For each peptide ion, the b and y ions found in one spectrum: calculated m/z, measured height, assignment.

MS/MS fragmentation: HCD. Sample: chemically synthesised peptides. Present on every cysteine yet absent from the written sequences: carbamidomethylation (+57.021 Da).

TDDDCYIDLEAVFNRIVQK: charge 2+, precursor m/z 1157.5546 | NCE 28
147.113   7 y1
275.171   40 y2
374.240   11 y3
487.324   10 y4
757.468   12 y6
770.230   35 b6
883.314   14 b7
904.536   78 y7
934.490   67 y15++
992.004   68 y16++
998.341   54 b8
1003.605   28 y8
1049.517   100 y17++
1074.642   43 y9
1111.425   12 b9
1203.684   33 y10
1240.467   10 b10
1316.769   62 y11
1431.795   60 y12
1544.880   14 y13

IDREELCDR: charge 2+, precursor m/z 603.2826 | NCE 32
175.119   61 y1
229.118   5 b2
290.146   5 y2
378.698   1 b6++
385.219   8 b3
450.177   7 y3
489.227   100 y7++
514.262   4 b4
516.227   1 b8++
546.741   7 y8++
563.261   16 y4
643.305   17 b5
692.303   10 y5
756.389   11 b6
821.346   19 y6
916.419   5 b7
1031.446   37 b8

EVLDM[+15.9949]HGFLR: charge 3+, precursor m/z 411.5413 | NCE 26
175.119   4 y1
229.118   7 b2
288.203   2 y2
315.180   13 y5++
388.697   27 y6++
435.271   2 y3
446.211   100 y7++
492.293   15 y4
502.753   91 y8++
552.287   3 y9++
629.352   12 y5
776.387   1 y6
891.414   1 y7

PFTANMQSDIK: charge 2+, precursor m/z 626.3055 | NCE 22
147.113   10 y1
245.128   48 b2
260.197   38 y2
346.176   17 b3
375.224   3 y3
417.213   8 b4
462.256   12 y4
504.245   2 y9++
531.256   5 b5
577.779   9 y10++
590.314   13 y5
662.297   4 b6
721.355   9 y6
790.355   4 b7
835.398   22 y7
906.435   27 y8
992.414   36 b9
1007.483   100 y9
1105.498   8 b10
1154.551   21 y10

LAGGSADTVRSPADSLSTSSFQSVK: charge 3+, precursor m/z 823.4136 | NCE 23
147.113   5 y1
185.128   35 b2
242.150   6 b3
246.181   2 y2
299.171   6 b4
333.213   6 y3
386.203   6 b5
442.230   1 y8++
457.241   3 b6
461.272   4 y4
485.746   2 y9++
572.267   4 b7
608.340   6 y5
649.820   13 b14++
673.315   1 b8
693.336   21 b15++
695.372   13 y6
727.362   7 y14++
749.878   12 b16++
770.878   4 y15++
772.384   2 b9
782.404   23 y7
793.394   11 b17++
843.918   2 b18++
848.929   9 y16++
883.452   28 y8
887.434   1 b19++
898.463   6 y17++
928.485   4 b10
948.987   13 y18++
970.484   69 y9
1004.485   1 b21++
1006.500   27 y19++
1015.517   5 b11
1042.019   20 y20++
1068.514   1 b22++
1083.568   9 y10
1085.535   17 y21++
1112.030   1 b23++
1114.046   11 y22++
1142.556   100 y23++
1161.564   2 b24++
1170.600   14 y11
1178.075   22 y24++
1183.607   4 b13
1285.627   4 y12
1298.634   3 b14
1385.666   3 b15

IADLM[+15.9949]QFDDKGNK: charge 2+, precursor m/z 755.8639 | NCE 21
147.113   8 y1
185.128   8 b2
261.156   7 y2
300.155   30 b3
318.177   23 y3
413.239   8 b4
446.272   44 y4
549.748   6 y9++
560.275   15 b5
561.299   31 y5
606.290   75 y10++
663.803   100 y11++
676.326   21 y6
682.811   12 b12++
688.333   15 b6
699.322   40 y12++
823.394   21 y7
835.402   10 b7
950.429   14 b8
951.453   34 y8
1065.456   38 b9
1098.488   35 y9
1193.551   10 b10
1211.573   7 y10
1250.572   6 b11
1326.599   12 y11
1364.615   10 b12

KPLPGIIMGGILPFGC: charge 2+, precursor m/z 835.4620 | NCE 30
179.048   39 y1
226.155   2 b2
236.070   20 y2
339.239   5 b3
383.138   9 y3
480.191   94 y4
539.328   4 b11++
593.275   12 y5
595.870   4 b12++
606.397   4 b6
719.481   3 b7
850.522   4 b8
964.565   10 b10
1077.649   30 b11
1190.733   100 b12
1434.854   5 b14

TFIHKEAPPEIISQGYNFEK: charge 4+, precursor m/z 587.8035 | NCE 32
147.113   16 y1
249.123   15 b2
276.155   6 y2
341.187   5 b9+++
350.669   2 y5++
362.207   2 b3
423.224   9 y3
443.209   3 y7++
462.751   6 b8++
488.601   3 b13+++
499.266   6 b4
511.277   7 b9++
537.267   18 y4
543.267   4 y9++
575.798   76 b10++
632.340   100 b11++
688.882   16 b12++
700.330   14 y5
732.398   6 b13++
756.404   5 b6
757.352   60 y6
824.938   6 b15++
827.441   13 b7
885.410   10 y7
972.442   30 y8
1085.526   4 y9
1150.589   8 b10
1263.673   2 b11

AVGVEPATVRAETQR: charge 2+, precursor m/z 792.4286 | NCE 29
171.113   4 b2
175.119   16 y1
228.134   9 b3
303.178   1 y2
327.203   7 b4
404.225   15 y3
456.245   7 b5
564.810   100 y10++
604.305   5 y5
629.331   4 y11++
678.865   2 y12++
707.376   13 y13++
756.910   4 y14++
980.552   3 b10
1128.612   5 y10
1180.632   9 b12
1257.655   2 y11
1409.738   7 b14

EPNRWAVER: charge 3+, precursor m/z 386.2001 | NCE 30
175.119   47 y1
202.119   3 y3++
227.103   2 b2
304.162   40 y2
403.230   100 y3
408.727   12 y6++
465.749   17 y7++
474.267   50 y4
514.275   8 y8++
660.346   8 y5